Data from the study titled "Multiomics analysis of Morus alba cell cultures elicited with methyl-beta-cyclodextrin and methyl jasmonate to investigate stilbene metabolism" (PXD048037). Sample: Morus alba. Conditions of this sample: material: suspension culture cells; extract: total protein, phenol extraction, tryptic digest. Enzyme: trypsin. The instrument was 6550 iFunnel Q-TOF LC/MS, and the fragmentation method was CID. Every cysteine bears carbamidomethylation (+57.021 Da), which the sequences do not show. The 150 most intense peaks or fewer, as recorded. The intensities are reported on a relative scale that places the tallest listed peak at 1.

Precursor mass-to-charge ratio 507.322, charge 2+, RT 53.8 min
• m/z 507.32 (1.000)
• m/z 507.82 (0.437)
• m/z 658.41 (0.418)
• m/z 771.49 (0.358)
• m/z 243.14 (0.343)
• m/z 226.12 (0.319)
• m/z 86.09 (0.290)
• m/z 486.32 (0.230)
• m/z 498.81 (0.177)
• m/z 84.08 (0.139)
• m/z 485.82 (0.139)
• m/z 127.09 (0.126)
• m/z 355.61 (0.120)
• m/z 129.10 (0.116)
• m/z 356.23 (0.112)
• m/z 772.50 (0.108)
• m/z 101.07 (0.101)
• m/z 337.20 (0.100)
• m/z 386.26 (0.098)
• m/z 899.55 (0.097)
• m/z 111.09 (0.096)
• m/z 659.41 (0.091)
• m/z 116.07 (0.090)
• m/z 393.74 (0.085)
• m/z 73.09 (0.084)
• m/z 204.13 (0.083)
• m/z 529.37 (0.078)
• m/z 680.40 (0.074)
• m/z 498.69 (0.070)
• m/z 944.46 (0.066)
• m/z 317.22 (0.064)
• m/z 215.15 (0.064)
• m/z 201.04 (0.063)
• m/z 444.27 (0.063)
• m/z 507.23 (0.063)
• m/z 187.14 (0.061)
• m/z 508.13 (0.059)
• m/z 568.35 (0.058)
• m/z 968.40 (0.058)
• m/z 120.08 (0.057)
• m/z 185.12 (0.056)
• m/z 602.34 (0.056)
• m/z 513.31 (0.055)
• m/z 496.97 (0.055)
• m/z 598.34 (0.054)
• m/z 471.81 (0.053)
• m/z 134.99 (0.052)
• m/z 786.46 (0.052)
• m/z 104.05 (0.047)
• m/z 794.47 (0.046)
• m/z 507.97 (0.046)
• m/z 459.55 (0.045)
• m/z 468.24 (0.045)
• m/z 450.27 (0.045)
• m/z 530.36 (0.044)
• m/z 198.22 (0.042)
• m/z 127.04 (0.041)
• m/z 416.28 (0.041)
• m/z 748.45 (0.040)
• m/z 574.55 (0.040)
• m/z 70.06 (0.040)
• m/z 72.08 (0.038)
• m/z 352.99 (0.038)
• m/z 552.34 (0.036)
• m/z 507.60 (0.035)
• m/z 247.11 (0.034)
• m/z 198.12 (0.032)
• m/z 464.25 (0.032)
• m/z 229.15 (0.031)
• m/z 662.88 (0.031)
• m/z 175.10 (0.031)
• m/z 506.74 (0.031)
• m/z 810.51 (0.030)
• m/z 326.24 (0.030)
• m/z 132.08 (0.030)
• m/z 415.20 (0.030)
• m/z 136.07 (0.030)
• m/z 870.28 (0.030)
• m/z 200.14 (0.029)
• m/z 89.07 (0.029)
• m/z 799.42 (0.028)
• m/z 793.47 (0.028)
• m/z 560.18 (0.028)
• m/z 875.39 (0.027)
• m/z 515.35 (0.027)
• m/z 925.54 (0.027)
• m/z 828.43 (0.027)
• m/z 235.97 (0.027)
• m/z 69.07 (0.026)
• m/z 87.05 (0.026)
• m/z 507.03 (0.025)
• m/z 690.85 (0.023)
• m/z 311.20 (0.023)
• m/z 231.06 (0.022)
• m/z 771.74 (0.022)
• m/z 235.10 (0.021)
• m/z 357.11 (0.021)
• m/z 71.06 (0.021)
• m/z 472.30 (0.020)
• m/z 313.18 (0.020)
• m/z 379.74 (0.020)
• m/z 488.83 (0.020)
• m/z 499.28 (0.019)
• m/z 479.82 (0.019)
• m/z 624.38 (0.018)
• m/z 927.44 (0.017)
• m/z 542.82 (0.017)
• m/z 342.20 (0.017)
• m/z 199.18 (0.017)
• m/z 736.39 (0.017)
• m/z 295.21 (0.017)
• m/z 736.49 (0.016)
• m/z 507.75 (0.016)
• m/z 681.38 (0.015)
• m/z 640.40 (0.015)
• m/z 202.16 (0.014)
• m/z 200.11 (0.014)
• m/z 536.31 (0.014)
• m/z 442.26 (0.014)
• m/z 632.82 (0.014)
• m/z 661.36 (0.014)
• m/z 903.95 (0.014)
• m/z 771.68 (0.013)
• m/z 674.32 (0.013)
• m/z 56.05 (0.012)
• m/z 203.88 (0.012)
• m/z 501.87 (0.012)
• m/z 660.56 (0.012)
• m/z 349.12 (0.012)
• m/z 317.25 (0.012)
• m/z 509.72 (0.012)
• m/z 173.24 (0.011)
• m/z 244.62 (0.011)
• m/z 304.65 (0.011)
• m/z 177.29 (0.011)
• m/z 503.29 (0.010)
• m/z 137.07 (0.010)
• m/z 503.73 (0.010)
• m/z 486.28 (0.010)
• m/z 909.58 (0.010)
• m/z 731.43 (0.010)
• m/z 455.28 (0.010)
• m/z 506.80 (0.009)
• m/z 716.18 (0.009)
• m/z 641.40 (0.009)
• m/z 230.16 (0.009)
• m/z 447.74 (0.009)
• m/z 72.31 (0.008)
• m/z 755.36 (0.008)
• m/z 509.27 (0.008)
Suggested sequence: AK[+43.0058]IEIVLGK (fairly confident, 85%)
Molecular formula: C46H84N12O13; Theoretical neutral mass: 1012.6281 Da; Matched intensity: 51%; Observed mass: 1012.629 Da; Stretches of unproven order: G8-K9
Peak annotations:
204.13: y_2
317.22: y_3
416.28: y_4
529.37: y_5
658.41: y_6
771.49: y_7
386.26: y_7++
471.81: y_8++
243.14: b_2
356.23: b_3
810.51: b_7
129.10: y_1-H2O
640.40: y_6-H2O
226.12: b_2-NH3
468.24: b_4-NH3
680.40: b_6-NH3
793.47: b_7-NH3
215.15: a_2
498.81: p-NH3++
507.32: p++
326.24: internal-IVL
455.28: internal-IEIV
84.08: immonium K-NH3
86.09: immonium L/I
507.82: p++ M+1
641.40: y_6-H2O M+1
659.41: y_6 M+1
772.50: y_7 M+1